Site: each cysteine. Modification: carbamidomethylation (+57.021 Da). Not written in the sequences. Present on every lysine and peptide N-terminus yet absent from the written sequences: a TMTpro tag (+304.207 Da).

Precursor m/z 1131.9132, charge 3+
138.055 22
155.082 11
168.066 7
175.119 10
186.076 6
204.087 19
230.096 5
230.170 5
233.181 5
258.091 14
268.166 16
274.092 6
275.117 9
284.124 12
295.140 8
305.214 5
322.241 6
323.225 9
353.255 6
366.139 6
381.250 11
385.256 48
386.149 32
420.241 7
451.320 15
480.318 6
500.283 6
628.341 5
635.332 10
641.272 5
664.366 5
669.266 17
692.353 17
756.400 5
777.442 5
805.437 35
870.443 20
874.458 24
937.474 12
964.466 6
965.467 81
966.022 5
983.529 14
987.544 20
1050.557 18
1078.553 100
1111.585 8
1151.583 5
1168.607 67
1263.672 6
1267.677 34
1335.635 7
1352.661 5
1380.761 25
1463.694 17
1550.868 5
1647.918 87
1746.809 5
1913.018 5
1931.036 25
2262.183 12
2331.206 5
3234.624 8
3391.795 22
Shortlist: {"DSQGLCIPCQPGEPGLLVGQINQQDPLR": "secure, 99%"}
Monoisotopic mass: 3392.7141 Da | Protein: Long-chain fatty acid transport protein 1 (Slc27a1, P97849) | Residues the ladder does not order: S2-Q3, P8-C9, P11-E13, G15-L16, P26-L27
Assigned peaks:
- y1, 175.119
- y3, 385.256
- y4, 500.283
- y5, 628.341
- y6, 756.400
- y7, 870.443
- y8, 983.529
- y9, 1111.585
- y10, 1168.607
- y11, 1267.677
- y12, 1380.761
- y14, 1550.868
- y15, 1647.918
- y18, 1931.036
- y18++, 966.022
- b1, 420.241
- b3, 635.332
- b4, 692.353
- b5, 805.437
- b6, 965.467
- b7, 1078.553
- b9, 1335.635
- b10, 1463.694
- b13, 1746.809
- y10-NH3, 1151.583
- y18-H2O, 1913.018
- a5, 777.442
- a6, 937.474
- a7, 1050.557
- internal-PG, 155.082
- internal-PC-CO, 230.096
- internal-PC, 258.091
- internal-PGL, 268.166
- internal-PGE, 284.124
- internal-PGLL, 381.250
- internal-PCQ, 386.149
- internal-PGLLV, 480.318
- internal-PCQPGE, 669.266
- whole tag, 305.214

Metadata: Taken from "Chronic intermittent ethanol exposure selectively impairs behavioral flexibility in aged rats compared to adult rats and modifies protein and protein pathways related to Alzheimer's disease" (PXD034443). The sample was taken from Rattus norvegicus. Sample conditions: material: hippocampus; time: aged (70 weeks old at start); tmt mix: ethanol gavage and water gavage rats; fraction: 22. Digestion protease: trypsin. Instrument used: Q Exactive HF.